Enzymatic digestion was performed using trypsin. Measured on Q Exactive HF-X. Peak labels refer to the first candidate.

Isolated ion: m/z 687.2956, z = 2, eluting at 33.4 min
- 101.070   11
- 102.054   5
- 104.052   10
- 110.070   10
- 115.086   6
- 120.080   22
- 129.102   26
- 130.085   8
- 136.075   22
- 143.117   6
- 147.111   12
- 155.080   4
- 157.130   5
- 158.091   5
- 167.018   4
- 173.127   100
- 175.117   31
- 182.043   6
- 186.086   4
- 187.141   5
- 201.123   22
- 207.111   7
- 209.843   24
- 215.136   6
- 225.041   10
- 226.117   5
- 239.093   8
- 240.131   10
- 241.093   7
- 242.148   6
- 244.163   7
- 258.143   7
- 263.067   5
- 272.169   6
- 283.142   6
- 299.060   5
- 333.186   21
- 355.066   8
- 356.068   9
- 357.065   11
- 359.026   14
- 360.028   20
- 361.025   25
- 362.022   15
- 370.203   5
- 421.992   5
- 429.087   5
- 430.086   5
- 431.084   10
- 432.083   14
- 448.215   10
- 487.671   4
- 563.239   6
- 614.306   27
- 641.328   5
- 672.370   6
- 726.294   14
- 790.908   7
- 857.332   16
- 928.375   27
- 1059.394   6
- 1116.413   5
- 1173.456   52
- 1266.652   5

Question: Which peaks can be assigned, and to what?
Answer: y1 = 175.117, y3 = 333.186, y4 = 448.215, y5 = 563.239, y6 = 726.294, y7 = 857.332, y8 = 928.375, y11 = 1173.456, b2 = 201.123, b3 = 258.143, y1-NH3 = 158.091, b3-H2O = 240.131, a2 = 173.127, Imm-M = 104.052, Imm-Y = 136.075

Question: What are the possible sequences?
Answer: TVGGMAMYDDSAR
Certainty: almost certain

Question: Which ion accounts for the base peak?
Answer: The peak at m/z 173.127 comes from a2, that is, the first 2 residues (TV), charge 1+, minus CO.

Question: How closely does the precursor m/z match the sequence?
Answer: We calculate m/z 687.2948, so the error is +1.1 ppm.